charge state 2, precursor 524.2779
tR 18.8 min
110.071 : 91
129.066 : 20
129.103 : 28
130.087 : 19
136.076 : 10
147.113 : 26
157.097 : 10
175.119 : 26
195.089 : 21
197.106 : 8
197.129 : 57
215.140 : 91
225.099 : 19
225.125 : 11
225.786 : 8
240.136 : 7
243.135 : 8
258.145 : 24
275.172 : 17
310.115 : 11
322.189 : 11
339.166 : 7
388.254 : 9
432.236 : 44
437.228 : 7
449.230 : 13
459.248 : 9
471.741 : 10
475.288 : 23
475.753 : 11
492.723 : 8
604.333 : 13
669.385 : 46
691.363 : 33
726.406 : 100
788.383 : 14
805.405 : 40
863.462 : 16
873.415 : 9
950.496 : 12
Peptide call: PSHGPIHFR (confidence 99%)
Modifications: none; Calculated monoisotopic mass: 1046.5410 Da; Matched intensity: 45%; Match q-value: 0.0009; Observed mass: 1046.541 Da
Ions assigned: y6 at 726.406; immonium H at 110.071; y5 at 669.385; y7 2+ at 432.236; y1 at 175.119; internal HG at 195.089; internal SH at 225.099; y7 at 863.462; y8 at 950.496; y2 at 322.189; y8 2+ at 475.753; a2 at 157.097; y3 at 459.248; internal SH-CO at 197.106; b8 2+ at 437.228

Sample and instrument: Origin (species): Triticum aestivum. Enzyme used for proteolysis: trypsin. The experiment used HCD for fragmentation.